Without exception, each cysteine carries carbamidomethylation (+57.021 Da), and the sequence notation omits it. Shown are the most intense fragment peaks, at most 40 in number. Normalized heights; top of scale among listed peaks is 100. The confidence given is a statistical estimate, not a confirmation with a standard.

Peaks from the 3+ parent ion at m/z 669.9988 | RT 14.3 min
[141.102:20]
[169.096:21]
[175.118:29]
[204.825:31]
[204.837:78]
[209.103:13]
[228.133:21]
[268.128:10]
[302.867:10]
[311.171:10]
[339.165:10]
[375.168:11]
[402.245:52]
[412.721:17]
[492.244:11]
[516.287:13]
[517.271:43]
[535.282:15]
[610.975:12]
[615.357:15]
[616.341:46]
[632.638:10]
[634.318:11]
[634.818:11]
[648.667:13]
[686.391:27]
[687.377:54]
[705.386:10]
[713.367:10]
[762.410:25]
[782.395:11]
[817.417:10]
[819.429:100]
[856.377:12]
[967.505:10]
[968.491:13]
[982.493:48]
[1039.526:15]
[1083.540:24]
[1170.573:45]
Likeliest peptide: INM[+15.9949]AHLCIAGSHAVN[+0.9840]GVAR
Certainty: very high, 98%
PTMs: oxidation on M3 and deamidation on N15
Elemental formula: C83H138N28O26S2
Calculated mass: 2006.9778 Da
Error: -1.6 ppm
Explained intensity: 38%
Cleavages seen: 12 of 18
Precursor neutral mass: 2006.975 Da
Order not fixed by the main ion series: I1-N2, A4-H5, L6-C7, G10-S11, G16-A18
Labelled peaks:
- y1, 175.118
- y4, 402.245
- y5, 517.271
- y6, 616.341
- y7, 687.377
- y8^2, 412.721
- y10, 968.491
- y11, 1039.526
- y14^2, 713.367
- y16^2, 817.417
- b2, 228.133
- b3, 375.168
- b7, 856.377
- b3-CH4SO, 311.171
- precursor-CH4SO^3, 648.667

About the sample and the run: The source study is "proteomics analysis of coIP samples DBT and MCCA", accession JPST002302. Taxon: Mus musculus. Experimental condition: treatment: anti-DBT antibody pull-down. The protein sample was treated with trypsin for digestion. The fragmentation method was HCD, and the measurements were made on Q Exactive.